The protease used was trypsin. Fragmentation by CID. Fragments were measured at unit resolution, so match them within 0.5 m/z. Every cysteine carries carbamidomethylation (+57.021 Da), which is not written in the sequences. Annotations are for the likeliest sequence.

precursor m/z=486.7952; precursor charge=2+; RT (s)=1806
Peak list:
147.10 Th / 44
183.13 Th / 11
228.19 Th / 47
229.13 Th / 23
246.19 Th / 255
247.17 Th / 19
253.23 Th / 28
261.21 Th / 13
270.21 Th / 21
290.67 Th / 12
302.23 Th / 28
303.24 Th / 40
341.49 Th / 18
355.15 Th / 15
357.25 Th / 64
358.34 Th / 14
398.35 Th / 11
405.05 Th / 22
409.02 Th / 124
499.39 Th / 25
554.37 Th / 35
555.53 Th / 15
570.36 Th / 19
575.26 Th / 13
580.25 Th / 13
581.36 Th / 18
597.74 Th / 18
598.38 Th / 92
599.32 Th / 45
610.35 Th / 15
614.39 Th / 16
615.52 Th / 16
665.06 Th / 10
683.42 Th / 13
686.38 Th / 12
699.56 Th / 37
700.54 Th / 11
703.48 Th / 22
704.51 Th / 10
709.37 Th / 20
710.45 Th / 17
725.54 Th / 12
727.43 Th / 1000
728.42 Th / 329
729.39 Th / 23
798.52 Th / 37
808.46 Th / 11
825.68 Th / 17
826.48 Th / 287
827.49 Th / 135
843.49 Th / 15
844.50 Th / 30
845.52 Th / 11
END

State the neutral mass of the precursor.
The calculation (m/z − 1.00728) × 2 returns 971.576 Da.

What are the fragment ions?
147.10 is y1; 228.19 is y2-H2O; 246.19 is y2; 253.23 is b2-NH3; 270.21 is b2; 357.25 is y3-H2O; 358.34 is y3-H2O 13C; 499.39 is b4; 598.38 is b5; 599.32 is b5 13C; 703.48 is y6; 704.51 is y6 13C; 709.37 is b6-H2O; 727.43 is b6; 728.42 is b6 13C; 798.52 is a7; 826.48 is b7; 827.49 is b7 13C

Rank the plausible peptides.
IRQTVEVK (confidence 0.99)